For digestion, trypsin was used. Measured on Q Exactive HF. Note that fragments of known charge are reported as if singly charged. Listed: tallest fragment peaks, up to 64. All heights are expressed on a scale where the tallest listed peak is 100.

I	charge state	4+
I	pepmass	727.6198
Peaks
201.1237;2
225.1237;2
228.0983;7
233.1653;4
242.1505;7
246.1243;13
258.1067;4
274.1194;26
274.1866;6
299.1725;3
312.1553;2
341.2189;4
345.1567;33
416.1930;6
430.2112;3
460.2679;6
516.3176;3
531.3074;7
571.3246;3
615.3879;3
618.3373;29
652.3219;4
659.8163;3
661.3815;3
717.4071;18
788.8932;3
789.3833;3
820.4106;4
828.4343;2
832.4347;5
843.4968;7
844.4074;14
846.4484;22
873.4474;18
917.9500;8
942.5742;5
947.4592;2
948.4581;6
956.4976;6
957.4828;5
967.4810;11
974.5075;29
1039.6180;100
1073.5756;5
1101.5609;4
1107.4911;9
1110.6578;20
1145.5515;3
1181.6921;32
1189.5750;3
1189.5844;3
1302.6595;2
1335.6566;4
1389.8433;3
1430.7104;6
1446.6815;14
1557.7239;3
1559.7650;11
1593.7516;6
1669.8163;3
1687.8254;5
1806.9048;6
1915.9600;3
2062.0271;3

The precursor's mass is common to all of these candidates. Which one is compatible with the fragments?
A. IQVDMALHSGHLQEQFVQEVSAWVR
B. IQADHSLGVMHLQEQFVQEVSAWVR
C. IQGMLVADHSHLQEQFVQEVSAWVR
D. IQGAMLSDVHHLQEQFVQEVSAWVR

IQGMLVADHSHLQEQFVQEVSAWVR, candidate C. The number of matched b and y ions is 20 for A, 19 for B, 22 for C and 20 for D.

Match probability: 0.99
Annotation:
b2-NH3 225.1237
b2 242.1505
y2 274.1866
b3 299.1725
internal SAW 345.1567
b4 430.2112
y3 460.2679
y4 531.3074
y5 618.3373
y6 717.4071
b8 828.4343
b15^2 844.4074
y7 846.4484
b16^2 917.9500
b9-NH3 948.4581
y8-H2O 956.4976
y8-NH3 957.4828
b17^2 967.4810
y8 974.5075
y9 1073.5756
b20^2 1145.5515
b11 1189.5750
b12 1302.6595
b13 1430.7104
b14 1559.7650
b15-H2O 1669.8163
b15 1687.8254
b17-H2O 1915.9600
b18 2062.0271